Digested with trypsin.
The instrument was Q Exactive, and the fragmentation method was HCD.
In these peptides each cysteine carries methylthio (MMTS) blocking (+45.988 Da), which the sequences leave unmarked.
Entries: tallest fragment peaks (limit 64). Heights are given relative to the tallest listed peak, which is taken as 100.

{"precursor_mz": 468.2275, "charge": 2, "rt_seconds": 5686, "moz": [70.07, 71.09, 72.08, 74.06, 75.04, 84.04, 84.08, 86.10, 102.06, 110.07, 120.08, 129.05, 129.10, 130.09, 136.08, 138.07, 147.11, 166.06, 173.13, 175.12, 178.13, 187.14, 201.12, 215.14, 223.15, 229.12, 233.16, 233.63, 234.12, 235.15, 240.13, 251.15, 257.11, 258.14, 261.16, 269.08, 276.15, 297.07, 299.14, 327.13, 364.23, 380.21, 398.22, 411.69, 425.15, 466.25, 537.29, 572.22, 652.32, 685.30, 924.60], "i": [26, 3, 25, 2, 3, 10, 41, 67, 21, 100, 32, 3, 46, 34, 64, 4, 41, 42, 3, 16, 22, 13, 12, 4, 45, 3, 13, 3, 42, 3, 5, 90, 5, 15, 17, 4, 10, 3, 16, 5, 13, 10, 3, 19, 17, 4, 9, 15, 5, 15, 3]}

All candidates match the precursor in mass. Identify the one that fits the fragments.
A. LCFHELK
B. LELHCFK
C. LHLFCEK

C - LHLFCEK. Matches among the b and y ions: 2 for A, 2 for B and 8 for C.

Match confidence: very strong, 99%
Annotation: {"147.11": "y1", "276.15": "y2", "425.15": "y3", "572.22": "y4", "685.30": "y5", "411.69": "y6 2+", "251.15": "b2", "364.23": "b3", "129.10": "y1-H2O", "130.09": "y1-NH3", "258.14": "y2-H2O", "223.15": "a2", "233.16": "internal-LF-CO", "261.16": "internal-LF", "269.08": "internal-FC-CO", "297.07": "internal-FC", "398.22": "internal-HLF", "84.04": "immonium E-H2O", "84.08": "immonium K-NH3", "86.10": "immonium L/I", "102.06": "immonium E", "110.07": "immonium H", "120.08": "immonium F"}